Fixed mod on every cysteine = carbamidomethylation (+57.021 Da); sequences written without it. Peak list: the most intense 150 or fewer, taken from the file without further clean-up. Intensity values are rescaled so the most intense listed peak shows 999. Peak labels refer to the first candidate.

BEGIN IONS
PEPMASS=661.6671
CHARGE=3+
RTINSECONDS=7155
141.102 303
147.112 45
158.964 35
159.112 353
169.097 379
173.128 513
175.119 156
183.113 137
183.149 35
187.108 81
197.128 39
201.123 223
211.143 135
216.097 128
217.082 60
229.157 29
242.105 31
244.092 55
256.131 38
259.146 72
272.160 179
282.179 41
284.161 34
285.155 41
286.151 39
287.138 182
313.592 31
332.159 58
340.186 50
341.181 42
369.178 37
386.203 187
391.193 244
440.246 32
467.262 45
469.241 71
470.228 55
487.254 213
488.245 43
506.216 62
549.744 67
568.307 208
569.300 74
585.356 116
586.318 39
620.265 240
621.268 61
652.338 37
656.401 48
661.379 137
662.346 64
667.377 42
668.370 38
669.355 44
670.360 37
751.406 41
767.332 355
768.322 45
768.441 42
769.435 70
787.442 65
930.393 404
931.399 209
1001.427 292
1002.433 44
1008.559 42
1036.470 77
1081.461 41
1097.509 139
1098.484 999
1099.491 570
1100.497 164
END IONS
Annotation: 175.12 y1 +R; 391.19 y3 +SQ[+0.9840]; 506.22 y4 +D; 620.27 y5 +N; 767.33 y6 +F; 930.39 y7 +Y; 1001.43 y8 +A; 1098.48 y9 +P; 549.74 y9++; 201.12 b2 +TV; 487.25 b5 +TNA; 586.32 b6 +V; 286.15 y2-H2O; 287.14 y2-NH3; 1081.46 y9-NH3; 183.11 b2-H2O; 284.16 b3-H2O; 469.24 b5-H2O; 470.23 b5-NH3; 568.31 b6-H2O; 569.30 b6-NH3; 667.38 b7-H2O; 173.13 a2; 141.10 internal-PA-CO; 169.10 internal-PA; 197.13 internal-VP; 216.10 internal-TN; 217.08 internal-SQ[+0.9840]; 285.16 internal-NAV; 332.16 internal-PAY; 386.20 internal-VTNA; 621.27 y5 isotope; 931.40 y7 isotope; 1002.43 y8 isotope; 1099.49 y9 isotope; 1100.50 y9 2nd isotope
Best candidate: TVTNAVVTVPAYFNDSQ[+0.9840]R
Reliability: 95%
Calculated monoisotopic mass: 1981.9745 Da; Cleavages seen: 11 of 17; Neutral mass: 1981.979 Da; Stretches of unproven order: T1-V2, T3-A5, V7-V9, S16-Q17

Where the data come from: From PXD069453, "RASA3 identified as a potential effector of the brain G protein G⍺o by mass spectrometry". The sample under study is from Mus musculus. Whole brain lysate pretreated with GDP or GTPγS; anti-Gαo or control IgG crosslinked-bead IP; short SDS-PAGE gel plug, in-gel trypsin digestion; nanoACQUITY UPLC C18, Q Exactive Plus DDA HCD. The sample: material: whole brain lysate immunoprecipitate; treatment: control IgG IP; extract: gel plug in-gel tryptic digest. Proteolysis was carried out with trypsin. Fragmentation by HCD; spectra measured on Q Exactive Plus.